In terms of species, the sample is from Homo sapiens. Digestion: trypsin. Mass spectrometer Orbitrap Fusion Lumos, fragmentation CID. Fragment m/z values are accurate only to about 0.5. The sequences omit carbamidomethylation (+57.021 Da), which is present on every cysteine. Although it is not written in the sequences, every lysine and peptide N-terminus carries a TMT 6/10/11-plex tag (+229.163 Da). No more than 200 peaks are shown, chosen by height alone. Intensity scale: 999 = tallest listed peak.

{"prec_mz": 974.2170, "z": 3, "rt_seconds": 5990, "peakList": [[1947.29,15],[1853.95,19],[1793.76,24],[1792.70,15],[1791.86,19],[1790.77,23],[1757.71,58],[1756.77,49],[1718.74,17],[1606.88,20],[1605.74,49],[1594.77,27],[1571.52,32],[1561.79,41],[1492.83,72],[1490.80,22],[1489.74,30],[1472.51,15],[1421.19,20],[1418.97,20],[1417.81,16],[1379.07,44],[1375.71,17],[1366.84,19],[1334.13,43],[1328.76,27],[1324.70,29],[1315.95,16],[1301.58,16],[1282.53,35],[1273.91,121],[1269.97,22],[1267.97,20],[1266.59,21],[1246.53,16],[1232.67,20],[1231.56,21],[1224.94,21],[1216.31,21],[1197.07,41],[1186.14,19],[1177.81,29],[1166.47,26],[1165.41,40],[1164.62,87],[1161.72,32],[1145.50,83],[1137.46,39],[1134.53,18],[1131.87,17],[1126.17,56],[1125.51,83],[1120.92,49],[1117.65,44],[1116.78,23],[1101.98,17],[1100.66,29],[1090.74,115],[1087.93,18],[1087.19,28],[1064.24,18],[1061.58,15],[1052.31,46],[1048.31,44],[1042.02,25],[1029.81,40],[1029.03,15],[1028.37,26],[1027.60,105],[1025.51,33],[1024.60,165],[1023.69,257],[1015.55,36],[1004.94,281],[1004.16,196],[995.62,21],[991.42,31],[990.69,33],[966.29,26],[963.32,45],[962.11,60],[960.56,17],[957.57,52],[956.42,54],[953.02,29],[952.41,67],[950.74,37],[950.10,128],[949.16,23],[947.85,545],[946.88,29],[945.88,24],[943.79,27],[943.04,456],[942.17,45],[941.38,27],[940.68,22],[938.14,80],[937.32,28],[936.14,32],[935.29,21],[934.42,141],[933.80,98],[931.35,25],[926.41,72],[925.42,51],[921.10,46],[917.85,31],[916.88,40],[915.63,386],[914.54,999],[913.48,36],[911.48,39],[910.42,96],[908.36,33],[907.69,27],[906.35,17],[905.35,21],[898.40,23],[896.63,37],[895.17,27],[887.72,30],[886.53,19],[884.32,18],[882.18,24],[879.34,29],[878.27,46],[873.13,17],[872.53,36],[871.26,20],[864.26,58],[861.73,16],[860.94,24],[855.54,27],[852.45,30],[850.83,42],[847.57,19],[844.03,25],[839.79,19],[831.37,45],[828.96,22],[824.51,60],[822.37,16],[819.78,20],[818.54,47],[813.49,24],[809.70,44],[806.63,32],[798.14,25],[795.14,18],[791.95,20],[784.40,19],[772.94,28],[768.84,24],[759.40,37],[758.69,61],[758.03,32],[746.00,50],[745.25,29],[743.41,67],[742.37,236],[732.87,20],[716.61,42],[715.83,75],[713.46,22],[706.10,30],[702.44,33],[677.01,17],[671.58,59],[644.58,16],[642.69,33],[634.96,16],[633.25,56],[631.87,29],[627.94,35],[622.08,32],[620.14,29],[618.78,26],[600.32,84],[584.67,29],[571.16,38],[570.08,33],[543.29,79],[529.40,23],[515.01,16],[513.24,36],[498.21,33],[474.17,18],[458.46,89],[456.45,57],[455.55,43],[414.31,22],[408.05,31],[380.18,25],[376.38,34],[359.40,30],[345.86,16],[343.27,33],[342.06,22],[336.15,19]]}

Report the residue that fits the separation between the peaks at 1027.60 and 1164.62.
Peak-to-peak difference 137.02; matches histidine (H), residue mass 137.06.

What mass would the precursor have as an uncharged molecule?
Neutral mass = 3 × (m/z − 1.00728) = 2919.629 Da.

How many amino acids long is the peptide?
23 residues in total.

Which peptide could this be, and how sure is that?
EVAAAAPALPFYYYHIPALTGVK
Match confidence: 99%
Alternative assignments: n/a

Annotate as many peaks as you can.
m/z 914.54: y7
m/z 947.85: b15²⁺
m/z 915.63: y7+i
m/z 1023.69: b9
m/z 742.37: b6
m/z 1004.16: b16²⁺
m/z 1024.60: b9+i
m/z 1027.60: y8
m/z 910.42: b8
m/z 1164.62: y9
m/z 600.32: b4
m/z 1125.51: y18²⁺
m/z 743.41: b6+i
m/z 1757.71: b14+i
m/z 1756.77: b14
m/z 911.48: b8+i

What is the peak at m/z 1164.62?
m/z 1164.62 is identified as y9, representing the last 9 residues (HIPALTGVK), charge 1+.